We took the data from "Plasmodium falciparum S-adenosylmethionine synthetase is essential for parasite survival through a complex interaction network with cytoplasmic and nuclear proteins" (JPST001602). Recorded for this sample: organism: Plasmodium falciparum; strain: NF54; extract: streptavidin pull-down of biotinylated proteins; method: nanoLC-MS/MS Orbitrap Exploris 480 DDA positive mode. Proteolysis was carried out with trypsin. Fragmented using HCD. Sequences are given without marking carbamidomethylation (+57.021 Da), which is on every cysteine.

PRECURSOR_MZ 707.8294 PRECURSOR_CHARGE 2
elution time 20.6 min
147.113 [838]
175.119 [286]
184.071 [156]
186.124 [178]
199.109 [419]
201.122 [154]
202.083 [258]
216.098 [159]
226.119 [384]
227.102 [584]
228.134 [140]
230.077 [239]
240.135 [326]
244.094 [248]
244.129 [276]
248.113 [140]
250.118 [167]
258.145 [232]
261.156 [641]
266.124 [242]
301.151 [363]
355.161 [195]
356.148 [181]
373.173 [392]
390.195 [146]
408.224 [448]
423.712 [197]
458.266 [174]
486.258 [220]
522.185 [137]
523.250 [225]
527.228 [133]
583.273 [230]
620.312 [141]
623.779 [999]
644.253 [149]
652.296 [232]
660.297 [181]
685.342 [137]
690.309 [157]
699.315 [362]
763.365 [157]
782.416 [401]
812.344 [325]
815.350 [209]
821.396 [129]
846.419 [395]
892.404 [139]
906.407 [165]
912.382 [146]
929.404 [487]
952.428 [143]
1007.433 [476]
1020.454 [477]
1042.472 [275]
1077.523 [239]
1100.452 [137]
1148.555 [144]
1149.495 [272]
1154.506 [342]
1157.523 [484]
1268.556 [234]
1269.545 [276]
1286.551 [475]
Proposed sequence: KEDINYEDFNK
Match confidence: confident, 99%
Modified residues: none
Chemical formula: C62H91N15O23
Error: +2.1 ppm
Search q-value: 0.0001
Order taken from the database: none
Annotated peaks:
* 147.113 = y1
* 228.134 = internal IN
* 240.135 = b2-H2O
* 244.129 = y2-NH3
* 258.145 = b2
* 261.156 = y2
* 355.161 = b3-H2O
* 356.148 = b3-NH3
* 373.173 = b3
* 408.224 = y3
* 486.258 = b4
* 522.185 = internal NYED
* 523.250 = y4
* 583.273 = b5-NH3
* 652.296 = y5
* 699.315 = p-NH3++
* 763.365 = b6
* 815.350 = y6
* 892.404 = b7
* 912.382 = y7-NH3
* 929.404 = y7
* 1007.433 = b8
* 1042.472 = y8
* 1154.506 = b9
* 1157.523 = y9
* 1268.556 = b10
* 1269.545 = y10-NH3
* 1286.551 = y10